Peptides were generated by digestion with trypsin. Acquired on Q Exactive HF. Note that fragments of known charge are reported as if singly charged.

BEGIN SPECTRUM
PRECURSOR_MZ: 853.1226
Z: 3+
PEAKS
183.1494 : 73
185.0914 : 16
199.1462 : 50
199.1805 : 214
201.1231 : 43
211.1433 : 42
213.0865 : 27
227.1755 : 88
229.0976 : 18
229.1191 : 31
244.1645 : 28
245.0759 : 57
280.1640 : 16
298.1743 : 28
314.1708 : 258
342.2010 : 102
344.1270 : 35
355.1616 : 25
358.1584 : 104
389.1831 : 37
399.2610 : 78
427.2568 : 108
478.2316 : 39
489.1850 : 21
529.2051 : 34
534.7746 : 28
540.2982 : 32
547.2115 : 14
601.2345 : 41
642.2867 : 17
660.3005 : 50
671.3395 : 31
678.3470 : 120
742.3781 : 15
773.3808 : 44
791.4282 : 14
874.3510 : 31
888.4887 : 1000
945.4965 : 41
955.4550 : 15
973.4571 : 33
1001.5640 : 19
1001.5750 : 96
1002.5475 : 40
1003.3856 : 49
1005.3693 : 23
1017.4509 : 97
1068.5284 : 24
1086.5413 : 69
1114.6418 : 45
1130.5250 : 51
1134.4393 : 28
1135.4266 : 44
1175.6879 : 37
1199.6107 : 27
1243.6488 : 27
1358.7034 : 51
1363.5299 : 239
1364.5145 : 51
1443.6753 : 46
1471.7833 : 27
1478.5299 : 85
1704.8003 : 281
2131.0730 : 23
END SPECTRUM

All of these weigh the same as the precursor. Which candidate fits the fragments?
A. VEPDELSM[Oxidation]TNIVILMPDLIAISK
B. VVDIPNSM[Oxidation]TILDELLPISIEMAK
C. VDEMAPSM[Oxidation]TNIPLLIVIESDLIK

Candidate B. Number of matched b and y ions: 1 for A, 16 for B and 0 for C.

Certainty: 99%
Ion assignments: [(478.2316, "y4"), (678.3470, "y6 +SI"), (791.4282, "y7 +I"), (888.4887, "y8 +P"), (1001.5750, "y9 +L"), (1114.6418, "y10 +L"), (1358.7034, "y12 +DE"), (1471.7833, "y13 +L"), (2131.0730, "y19"), (199.1462, "b2 +VV"), (314.1708, "b3 +D"), (427.2568, "b4 +I"), (973.4571, "b9"), (1086.5413, "b10 +I"), (1199.6107, "b11 +L"), (1443.6753, "b13 +DE"), (201.1231, "y2-17"), (671.3395, "y12-17^2"), (955.4550, "b9-18"), (1068.5284, "b10-18"), (183.1494, "int IP-28"), (199.1805, "int IL-28"), (211.1433, "int IP"), (227.1755, "int IL"), (245.0759, "int DE"), (280.1640, "int PIS-18"), (298.1743, "int PIS"), (342.2010, "int ILD"), (358.1584, "int LDE"), (540.2982, "int PISIE"), (547.2115, "int PNSM[Oxidation]T"), (660.3005, "int PNSM[Oxidation]TI")]